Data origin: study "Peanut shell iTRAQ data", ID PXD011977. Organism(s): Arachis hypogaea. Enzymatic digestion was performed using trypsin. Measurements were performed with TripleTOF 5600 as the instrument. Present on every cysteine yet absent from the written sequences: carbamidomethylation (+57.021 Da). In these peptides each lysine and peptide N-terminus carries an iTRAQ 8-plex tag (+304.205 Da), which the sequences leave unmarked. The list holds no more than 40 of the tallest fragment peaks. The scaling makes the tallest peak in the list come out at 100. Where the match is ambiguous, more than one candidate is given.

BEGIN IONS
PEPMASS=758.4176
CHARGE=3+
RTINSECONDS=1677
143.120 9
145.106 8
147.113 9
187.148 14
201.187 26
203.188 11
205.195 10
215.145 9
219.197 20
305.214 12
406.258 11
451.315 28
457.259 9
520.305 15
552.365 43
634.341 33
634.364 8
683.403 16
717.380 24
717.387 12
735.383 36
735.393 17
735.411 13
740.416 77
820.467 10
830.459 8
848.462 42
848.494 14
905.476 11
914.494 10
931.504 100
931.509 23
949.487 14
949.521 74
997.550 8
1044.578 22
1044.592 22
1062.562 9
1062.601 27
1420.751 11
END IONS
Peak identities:
451.32,y1 +K
552.37,y2 +T
683.40,y3 +M
740.42,y4 +G
997.55,y7 +SGI
820.47,y13++
406.26,b1 +T
520.31,b2 +N
634.34,b3 +N
735.39,b4 +T
848.46,b5 +L
949.52,b6 +T
1062.60,b7 +I
1420.75,b11
717.39,b4-H2O
830.46,b5-H2O
931.51,b6-H2O
1044.59,b7-H2O
Candidate peptides: {"TNNTLTIVDSGIGMTK": 0.99}
Calculated monoisotopic mass: 2272.2558 Da
Precursor mass error: -10.9 ppm
Matched intensity: 55%
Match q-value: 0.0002
Measured neutral mass: 2272.231 Da
Residues the ladder does not order: V8-D9, S10-G11